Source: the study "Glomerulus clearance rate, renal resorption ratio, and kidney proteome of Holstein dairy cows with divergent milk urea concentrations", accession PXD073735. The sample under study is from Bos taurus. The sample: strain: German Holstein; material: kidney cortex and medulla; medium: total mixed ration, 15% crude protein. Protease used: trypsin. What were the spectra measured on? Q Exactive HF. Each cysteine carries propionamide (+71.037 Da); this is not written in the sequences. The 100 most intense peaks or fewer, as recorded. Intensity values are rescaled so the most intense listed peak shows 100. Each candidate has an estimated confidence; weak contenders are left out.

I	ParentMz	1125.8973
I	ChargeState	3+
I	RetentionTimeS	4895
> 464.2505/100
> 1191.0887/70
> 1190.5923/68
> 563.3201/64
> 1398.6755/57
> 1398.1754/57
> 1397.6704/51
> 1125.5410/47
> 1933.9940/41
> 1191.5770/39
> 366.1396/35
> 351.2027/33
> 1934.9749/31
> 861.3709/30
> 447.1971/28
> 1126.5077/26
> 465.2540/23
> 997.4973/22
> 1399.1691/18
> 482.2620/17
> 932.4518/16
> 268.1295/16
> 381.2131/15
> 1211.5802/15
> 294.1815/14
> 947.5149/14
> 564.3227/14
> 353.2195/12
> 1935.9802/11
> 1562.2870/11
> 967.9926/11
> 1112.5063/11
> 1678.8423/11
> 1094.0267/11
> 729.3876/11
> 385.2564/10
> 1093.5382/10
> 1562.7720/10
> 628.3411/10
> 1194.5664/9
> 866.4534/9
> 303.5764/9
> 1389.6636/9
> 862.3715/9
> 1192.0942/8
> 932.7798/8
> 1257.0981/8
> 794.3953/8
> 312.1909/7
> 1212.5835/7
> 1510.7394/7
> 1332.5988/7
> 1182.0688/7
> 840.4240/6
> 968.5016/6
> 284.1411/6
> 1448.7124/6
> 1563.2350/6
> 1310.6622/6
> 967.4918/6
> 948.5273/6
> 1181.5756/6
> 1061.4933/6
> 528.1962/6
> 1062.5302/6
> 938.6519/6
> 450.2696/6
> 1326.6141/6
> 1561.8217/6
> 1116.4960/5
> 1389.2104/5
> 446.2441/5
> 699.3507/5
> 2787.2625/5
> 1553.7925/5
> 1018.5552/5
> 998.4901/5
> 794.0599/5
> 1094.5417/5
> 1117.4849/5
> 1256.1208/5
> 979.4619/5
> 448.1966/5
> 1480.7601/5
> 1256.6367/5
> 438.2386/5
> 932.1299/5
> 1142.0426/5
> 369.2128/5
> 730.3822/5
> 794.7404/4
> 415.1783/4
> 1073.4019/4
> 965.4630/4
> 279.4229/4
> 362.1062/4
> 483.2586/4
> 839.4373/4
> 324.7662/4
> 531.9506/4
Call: [+43.0058]-AGPLTVPWMPPHDPGTPALSVVDMHTGGEPLR, probability 0.65 / other, probability 0.35
Precursor neutral mass: 3374.670 Da
What each peak is: 385.2564: y3 +PLR, 628.3411: y6 +GGE, 729.3876: y7 +T, 866.4534: y8 +H, 997.4973: y9 +M, 1112.5063: y10 +D, 1211.5802: y11 +V, 1310.6622: y12 +V, 1397.6704: y13 +S, 699.3507: y13(2+), 1510.7394: y14 +L, 1678.8423: y16 +PA, 1933.9940: y19 +PGT, 967.4918: y19(2+), 1142.0426: y22(2+) +PHD, 1256.1208: y24(2+) +MP, 483.2586: b5, 1093.5382: b10, 1190.5923: b11 +P, 979.4619: y9-18, 1194.5664: y11-17, 1181.5756: y23-18(2+), 294.1815: int(PLT-18), 312.1909: int(PLT), 369.2128: int(GPLT), 415.1783: int(PWM), 447.1971: int(PPHD), 448.1966: int(PPHD) M+1, 967.9926: y19(2+) M+1, 968.5016: y19(2+) M+2, 1094.5417: b10 M+1, 1182.0688: y23-18(2+) M+1, 1212.5835: y11 M+1, 1398.6755: y13 M+1